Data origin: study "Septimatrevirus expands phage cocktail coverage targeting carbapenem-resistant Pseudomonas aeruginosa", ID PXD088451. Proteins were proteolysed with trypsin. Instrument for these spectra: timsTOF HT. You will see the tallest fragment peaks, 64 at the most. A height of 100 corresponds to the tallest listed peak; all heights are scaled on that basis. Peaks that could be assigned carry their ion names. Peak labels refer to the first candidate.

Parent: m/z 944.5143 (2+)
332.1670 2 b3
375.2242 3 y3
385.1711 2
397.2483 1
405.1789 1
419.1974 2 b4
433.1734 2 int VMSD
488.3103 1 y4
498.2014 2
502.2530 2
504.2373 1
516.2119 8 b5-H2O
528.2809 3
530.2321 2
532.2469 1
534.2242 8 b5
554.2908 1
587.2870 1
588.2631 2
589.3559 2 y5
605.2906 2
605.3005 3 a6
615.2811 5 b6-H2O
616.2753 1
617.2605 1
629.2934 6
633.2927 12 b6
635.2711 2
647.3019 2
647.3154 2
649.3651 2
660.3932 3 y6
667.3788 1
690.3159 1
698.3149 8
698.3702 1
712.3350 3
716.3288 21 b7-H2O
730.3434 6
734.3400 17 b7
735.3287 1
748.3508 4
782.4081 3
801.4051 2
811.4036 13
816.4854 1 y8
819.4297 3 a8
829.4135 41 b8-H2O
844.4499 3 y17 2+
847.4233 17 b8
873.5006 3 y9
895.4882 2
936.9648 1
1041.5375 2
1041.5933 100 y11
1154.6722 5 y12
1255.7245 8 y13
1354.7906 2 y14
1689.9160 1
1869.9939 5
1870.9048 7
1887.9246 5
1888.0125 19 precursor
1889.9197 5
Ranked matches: {"TVMSDVTIPAGGVATIDIK": 0.99}
PTMs: none
Elemental formula: C82H142N20O28S
Cleavages seen: 13 of 18
Precursor neutral mass: 1887.014 Da
Specificity: one end was not made by the enzyme
Residues the ladder does not order: T1-V2, P9-A10, G12-V13, D17-K19